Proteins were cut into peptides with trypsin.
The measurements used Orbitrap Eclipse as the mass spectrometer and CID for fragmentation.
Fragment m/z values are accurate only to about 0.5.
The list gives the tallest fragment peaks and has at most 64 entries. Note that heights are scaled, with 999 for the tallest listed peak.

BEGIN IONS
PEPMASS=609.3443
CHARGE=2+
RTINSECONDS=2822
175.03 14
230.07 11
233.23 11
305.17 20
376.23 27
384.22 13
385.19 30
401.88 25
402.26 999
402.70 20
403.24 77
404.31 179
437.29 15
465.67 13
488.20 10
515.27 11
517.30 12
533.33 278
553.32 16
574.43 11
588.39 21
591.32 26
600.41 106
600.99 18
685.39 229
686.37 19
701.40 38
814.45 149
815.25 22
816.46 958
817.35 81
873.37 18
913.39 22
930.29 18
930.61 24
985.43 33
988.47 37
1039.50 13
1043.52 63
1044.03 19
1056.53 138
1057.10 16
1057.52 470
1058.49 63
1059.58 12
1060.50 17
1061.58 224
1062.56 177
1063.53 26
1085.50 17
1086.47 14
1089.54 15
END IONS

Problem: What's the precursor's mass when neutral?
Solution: 1216.674 Da. Working: subtract the proton mass 1.00728 from the m/z, then multiply by 2.

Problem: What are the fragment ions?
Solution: 402.26: y4; 588.39: y6; 685.39: y7; 814.45: y8; 404.31: b1; 533.33: b2; 701.40: b4; 816.46: b5; 930.61: b7; 1043.52: b8; 385.19: y4-NH3; 376.23: a1; 600.41: p-H2O 2+; 686.37: y7 iso1; 817.35: b5 iso1

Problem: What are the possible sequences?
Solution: [+304.2071]-VEPADGGLR 0.99

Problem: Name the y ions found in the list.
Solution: y4, y6, y7 and y8.

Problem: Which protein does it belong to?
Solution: Aspartyl/asparaginyl beta-hydroxylase-related dioxygenase (KY5_0479c, A0A291Q1V8), residues 293 to 301.

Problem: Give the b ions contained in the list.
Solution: b1, b2, b4, b5, b7 and b8.